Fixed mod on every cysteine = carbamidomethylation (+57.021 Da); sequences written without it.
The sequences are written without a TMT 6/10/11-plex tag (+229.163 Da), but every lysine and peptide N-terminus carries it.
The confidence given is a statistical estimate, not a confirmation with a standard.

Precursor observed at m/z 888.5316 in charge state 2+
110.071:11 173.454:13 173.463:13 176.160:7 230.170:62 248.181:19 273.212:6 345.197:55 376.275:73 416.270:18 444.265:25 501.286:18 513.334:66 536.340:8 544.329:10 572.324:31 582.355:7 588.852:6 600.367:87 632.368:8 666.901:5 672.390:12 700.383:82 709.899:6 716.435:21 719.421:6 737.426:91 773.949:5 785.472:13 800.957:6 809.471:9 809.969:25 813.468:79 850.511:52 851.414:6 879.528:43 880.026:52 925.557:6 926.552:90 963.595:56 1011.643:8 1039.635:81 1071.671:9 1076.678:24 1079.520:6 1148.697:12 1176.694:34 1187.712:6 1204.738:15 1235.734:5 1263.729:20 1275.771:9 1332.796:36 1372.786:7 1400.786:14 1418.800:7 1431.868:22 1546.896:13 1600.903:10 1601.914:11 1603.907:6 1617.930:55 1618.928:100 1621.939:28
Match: DVGAQILLHSHK (very high, 99%)
PTMs: only the fixed ones; Elemental formula: C74[13C]8H136N20[15N]2O21; Error: +1.5 ppm; Explained intensity: 79%; Bonds covered: 11 of 11; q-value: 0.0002; Order not shown by the fragments: none
Peak annotations: {"110.07": "Imm-H", "230.17": "intact tag", "345.20": "b1+", "376.28": "y1+", "416.27": "a2+", "444.27": "b2+", "501.29": "b3+", "513.33": "y2+", "544.33": "a4+", "572.32": "b4+", "582.36": "y3-H2O+", "588.85": "b9++", "600.37": "y3+", "632.37": "b10++", "666.90": "y10++", "672.39": "a5+", "700.38": "b5+", "716.44": "y11++", "719.42": "y4-H2O+", "737.43": "y4+", "785.47": "a6+", "813.47": "b6+", "850.51": "y5+", "879.53": "parent-H2O++", "880.03": "parent-NH3++", "926.55": "b7+", "963.60": "y6+", "1011.64": "a8+", "1039.64": "b8+", "1076.68": "y7+", "1148.70": "a9+", "1176.69": "b9+", "1187.71": "y8-NH3+", "1204.74": "y8+", "1235.73": "a10+", "1263.73": "b10+", "1275.77": "y9+", "1332.80": "y10+", "1372.79": "a11+", "1400.79": "b11+", "1431.87": "y11+"}

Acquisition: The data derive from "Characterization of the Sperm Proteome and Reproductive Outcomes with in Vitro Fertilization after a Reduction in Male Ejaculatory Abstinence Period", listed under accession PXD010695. The sample analysed here came from Homo sapiens. Recorded for this sample: material: sperm from semen; clinical group: normal. Cleavage enzyme: trypsin. Mass spectrometer: Orbitrap Fusion. Fragmentation method: HCD.